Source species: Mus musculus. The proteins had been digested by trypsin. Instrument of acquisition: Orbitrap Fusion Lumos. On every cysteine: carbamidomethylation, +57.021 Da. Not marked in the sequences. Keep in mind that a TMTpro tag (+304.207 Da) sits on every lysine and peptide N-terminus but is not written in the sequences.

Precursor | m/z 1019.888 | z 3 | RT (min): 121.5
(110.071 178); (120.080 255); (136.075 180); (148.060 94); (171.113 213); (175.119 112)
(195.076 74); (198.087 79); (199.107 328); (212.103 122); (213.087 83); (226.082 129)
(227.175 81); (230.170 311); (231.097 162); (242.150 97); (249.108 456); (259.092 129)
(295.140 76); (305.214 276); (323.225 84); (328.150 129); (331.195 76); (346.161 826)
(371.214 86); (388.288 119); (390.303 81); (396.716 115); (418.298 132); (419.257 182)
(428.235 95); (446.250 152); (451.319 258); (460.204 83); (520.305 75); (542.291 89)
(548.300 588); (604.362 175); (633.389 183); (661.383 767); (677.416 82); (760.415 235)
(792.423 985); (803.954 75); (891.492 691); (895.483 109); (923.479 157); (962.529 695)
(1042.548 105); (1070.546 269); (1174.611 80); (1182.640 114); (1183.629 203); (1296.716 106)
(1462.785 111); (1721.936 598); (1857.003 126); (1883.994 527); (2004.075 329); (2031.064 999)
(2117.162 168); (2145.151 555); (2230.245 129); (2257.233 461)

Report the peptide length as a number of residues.
The peptide is 21 residues long.

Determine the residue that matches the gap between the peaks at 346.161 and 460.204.
The match is asparagine (N): gap 114.043, residue mass 114.043.

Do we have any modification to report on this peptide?
Negative.

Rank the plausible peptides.
NEIMVAPDKDYFLIVIQNPTE
Chance of being right: 0.99
Competing matches: none

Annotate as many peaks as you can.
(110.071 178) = ?; (120.080 255) = imm. F; (136.075 180) = imm. Y; (148.060 94) = y1; (171.113 213) = int. VA; (175.119 112) = ?
(195.076 74) = ?; (198.087 79) = ?; (199.107 328) = int. PT; (212.103 122) = int. NP; (213.087 83) = int. PD; (226.082 129) = ?
(227.175 81) = int. LI; (230.170 311) = ?; (231.097 162) = y2-18; (242.150 97) = int. IQ; (249.108 456) = y2; (259.092 129) = ?
(295.140 76) = ?; (305.214 276) = tag ion; (323.225 84) = ?; (328.150 129) = y3-18; (331.195 76) = ?; (346.161 826) = y3
(371.214 86) = ?; (388.288 119) = ?; (390.303 81) = ?; (396.716 115) = ?; (418.298 132) = ?; (419.257 182) = b1
(428.235 95) = ?; (446.250 152) = ?; (451.319 258) = ?; (460.204 83) = y4; (520.305 75) = a2; (542.291 89) = ?
(548.300 588) = b2; (604.362 175) = ?; (633.389 183) = a3; (661.383 767) = b3; (677.416 82) = ?; (760.415 235) = int. PDKD
(792.423 985) = b4; (803.954 75) = b9^2; (891.492 691) = b5; (895.483 109) = y8-18; (923.479 157) = int. PDKDY; (962.529 695) = b6
(1042.548 105) = b7-17; (1070.546 269) = int. PDKDYF; (1174.611 80) = b8; (1182.640 114) = ?; (1183.629 203) = ?; (1296.716 106) = ?
(1462.785 111) = ?; (1721.936 598) = b10; (1857.003 126) = ?; (1883.994 527) = ?; (2004.075 329) = ?; (2031.064 999) = ?
(2117.162 168) = a13; (2145.151 555) = b13; (2230.245 129) = ?; (2257.233 461) = ?

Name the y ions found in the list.
y1, y2, y3 and y4.

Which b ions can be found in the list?
b1, b2, b3, b4, b5, b6, b8, b9, b10 and b13.